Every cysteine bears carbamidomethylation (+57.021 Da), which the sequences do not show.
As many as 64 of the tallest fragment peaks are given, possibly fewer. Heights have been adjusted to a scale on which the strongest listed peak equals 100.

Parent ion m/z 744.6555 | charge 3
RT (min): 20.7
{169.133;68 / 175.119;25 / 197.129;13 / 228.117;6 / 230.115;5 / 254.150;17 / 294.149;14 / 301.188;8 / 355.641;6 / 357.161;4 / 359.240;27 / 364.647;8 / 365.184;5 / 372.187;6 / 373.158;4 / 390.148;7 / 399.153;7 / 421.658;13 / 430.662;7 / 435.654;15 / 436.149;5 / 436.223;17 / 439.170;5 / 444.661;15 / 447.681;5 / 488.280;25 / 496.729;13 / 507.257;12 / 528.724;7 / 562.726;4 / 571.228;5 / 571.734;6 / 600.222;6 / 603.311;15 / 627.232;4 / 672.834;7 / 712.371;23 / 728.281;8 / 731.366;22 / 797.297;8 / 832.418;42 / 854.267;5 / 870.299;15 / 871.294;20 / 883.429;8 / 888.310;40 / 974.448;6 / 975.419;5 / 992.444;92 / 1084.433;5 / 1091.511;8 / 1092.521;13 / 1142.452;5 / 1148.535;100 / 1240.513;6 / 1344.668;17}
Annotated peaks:
y1 +R	175.119
y3 +AL	359.240
y4 +E	488.280
y5 +D	603.311
y6 +Q	731.366
y7 +T	832.418
y8 +C	992.444
y8^2	496.729
y9 +V	1091.511
y10 +G	1148.535
y12 +PV	1344.668
y12^2	672.834
b5	627.232
b6 +T	728.281
b6^2	364.647
b7 +C	888.310
b7^2	444.661
b9 +PV	1084.433
b10^2 +G	571.228
b11 +V	1240.513
y8-H2O	974.448
y8-NH3	975.419
b6-H2O^2	355.641
b7-H2O	870.299
b7-NH3	871.294
b7-H2O^2	435.654
b7-NH3^2	436.149
b10-NH3^2	562.726
internal-PV-CO	169.133
internal-PV	197.129
internal-TQ	230.115
internal-PVG	254.150
internal-CPV	357.161
internal-CTQ	390.148
b10^2 isotope	571.734
Top hit: QCHSNTCPVGVCTQDEALR [0.99]
Mods: only the fixed ones | Molecular formula: C87H142N30O33S3 | Calculated monoisotopic mass: 2230.9518 Da | Error: -3.2 ppm | Intensity explained: 79% | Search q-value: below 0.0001 | Protein match: Glutamate synthase [NADPH] large chain (gltB, A0A0H3CDU5) | Protein positions: 1136-1154 | Species: Caulobacter vibrioides | Order not shown by the fragments: Q1-N5, P8-V9, A17-L18

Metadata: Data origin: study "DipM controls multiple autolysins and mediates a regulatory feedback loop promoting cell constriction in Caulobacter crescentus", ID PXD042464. Organism: Caulobacter vibrioides. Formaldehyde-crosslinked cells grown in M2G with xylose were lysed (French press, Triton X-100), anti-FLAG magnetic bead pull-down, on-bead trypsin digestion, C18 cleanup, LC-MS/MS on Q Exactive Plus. Sample details: strain: NA1000 derivative; material: cells; extract: anti-FLAG co-immunoprecipitation after formaldehyde crosslinking. The proteins had been digested by trypsin. Mass spectrometer: Q Exactive Plus. Fragmentation method: HCD.